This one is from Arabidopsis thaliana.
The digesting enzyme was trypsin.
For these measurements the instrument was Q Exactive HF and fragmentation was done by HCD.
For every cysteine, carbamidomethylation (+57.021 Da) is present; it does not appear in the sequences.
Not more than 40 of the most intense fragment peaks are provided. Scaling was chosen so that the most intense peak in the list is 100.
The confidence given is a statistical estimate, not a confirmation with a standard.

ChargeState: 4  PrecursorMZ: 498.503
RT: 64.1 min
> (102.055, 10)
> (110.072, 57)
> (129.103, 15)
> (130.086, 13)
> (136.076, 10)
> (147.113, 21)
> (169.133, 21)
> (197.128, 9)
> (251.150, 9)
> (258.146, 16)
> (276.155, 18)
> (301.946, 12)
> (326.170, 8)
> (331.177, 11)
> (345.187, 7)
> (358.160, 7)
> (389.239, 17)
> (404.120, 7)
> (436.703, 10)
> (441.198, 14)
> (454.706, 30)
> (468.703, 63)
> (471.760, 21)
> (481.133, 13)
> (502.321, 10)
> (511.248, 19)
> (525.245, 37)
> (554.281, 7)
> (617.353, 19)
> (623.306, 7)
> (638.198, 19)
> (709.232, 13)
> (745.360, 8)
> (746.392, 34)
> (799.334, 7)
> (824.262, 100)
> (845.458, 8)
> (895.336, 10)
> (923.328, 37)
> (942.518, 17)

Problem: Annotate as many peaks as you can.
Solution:
147.11	y1
276.16	y2
389.24	y3
502.32	y4
617.35	y5
746.39	y6
845.46	y7
942.52	y8
471.76	y8++
799.33	b7
468.70	b8++
525.25	b9++
623.31	b11++
129.10	y1-H2O
130.09	y1-NH3
258.15	y2-H2O
169.13	int PV-CO
197.13	int PV
251.15	int HI
326.17	int PVE
358.16	int EDL
441.20	int PVED
554.28	int PVEDL
102.06	imm. E
110.07	imm. H

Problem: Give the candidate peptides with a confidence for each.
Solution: HKDEAM[+15.9949]AHIPVEDLIEK
Assignment confidence: almost certain, 99%

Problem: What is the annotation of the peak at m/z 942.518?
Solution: It is y8 at m/z 942.518: the last 8 residues (PVEDLIEK), charge 1+.

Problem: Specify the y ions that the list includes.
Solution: y1, y2, y3, y4, y5, y6, y7 and y8.

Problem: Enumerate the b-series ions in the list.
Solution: b7, b8, b9 and b11.